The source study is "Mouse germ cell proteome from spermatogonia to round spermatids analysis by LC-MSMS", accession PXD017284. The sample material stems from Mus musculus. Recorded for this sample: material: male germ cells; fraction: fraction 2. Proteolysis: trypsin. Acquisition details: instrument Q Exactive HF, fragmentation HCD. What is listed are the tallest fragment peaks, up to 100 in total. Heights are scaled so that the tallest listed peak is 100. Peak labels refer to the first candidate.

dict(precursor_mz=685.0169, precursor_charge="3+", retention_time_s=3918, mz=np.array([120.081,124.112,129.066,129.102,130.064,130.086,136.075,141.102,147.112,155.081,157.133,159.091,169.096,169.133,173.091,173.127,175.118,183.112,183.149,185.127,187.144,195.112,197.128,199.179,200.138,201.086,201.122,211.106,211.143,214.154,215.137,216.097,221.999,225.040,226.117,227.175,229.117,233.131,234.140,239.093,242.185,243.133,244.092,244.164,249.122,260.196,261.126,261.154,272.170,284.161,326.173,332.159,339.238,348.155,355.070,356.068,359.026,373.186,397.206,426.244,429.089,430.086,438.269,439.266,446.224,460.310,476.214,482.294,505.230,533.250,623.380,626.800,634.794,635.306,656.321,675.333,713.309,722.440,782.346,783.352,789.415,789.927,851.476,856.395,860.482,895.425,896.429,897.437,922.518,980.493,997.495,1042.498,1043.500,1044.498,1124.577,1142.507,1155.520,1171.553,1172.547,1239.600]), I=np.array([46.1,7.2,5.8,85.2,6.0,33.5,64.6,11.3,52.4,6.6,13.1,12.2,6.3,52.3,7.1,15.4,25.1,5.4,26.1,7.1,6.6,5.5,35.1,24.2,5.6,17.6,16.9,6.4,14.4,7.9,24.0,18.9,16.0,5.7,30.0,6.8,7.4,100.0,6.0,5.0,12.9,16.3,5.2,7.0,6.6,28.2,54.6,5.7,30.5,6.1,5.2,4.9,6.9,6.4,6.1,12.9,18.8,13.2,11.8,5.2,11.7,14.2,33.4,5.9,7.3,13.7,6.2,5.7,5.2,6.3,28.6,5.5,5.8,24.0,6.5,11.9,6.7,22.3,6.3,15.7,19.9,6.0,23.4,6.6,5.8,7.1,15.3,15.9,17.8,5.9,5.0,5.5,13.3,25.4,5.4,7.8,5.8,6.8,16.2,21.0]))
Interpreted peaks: 147.112 = y1 +K, 260.196 = y2 +I, 187.144 = y3(2+) +I, 460.310 = y4 +S, 623.380 = y5 +Y, 722.440 = y6 +V, 851.476 = y7 +E, 426.244 = y7(2+), 922.518 = y8 +A, 1124.577 = y10 +SD, 1239.600 = y11 +D, 789.415 = y14(2+) +PLK, 261.126 = b2 +M(ox)L, 348.155 = b3 +S, 476.214 = b4 +Q, 897.437 = b16(2+), 129.102 = y1-18, 130.086 = y1-17, 242.185 = y2-18, 197.128 = b2-64, 284.161 = b3-64, 233.131 = a2, 339.238 = PLK internal, 656.321 = PLKDSD internal, 136.075 = immonium Y
Top hit: M(ox)LSQPLKDSDAEVYSIIK - 0.99
Modified residues: oxidation on M1; Elemental formula: C90H149N21O31S; Mass error: -7.8 ppm; Bond coverage: 13 of 17; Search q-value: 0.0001; Protein's organism: Mus musculus; Observed mass: 2052.029 Da